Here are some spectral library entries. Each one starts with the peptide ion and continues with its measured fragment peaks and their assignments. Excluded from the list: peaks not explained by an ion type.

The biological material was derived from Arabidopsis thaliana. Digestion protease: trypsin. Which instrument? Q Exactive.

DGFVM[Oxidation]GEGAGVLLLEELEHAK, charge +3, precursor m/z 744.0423
320.118 41 b3
355.215 16 y3
419.189 7 b4
484.261 17 y4
597.335 18 y5
726.373 22 y6
832.945 26 y16++
837.408 8 y7-H2O
855.421 77 y7
880.345 7 b9
906.464 22 y17++
937.376 21 b10
968.506 97 y8
1036.445 16 b11
1081.590 83 y9
1194.675 100 y10
1350.771 29 y12
1478.831 44 y14
1664.866 17 y16
Confidence in the match: 0.99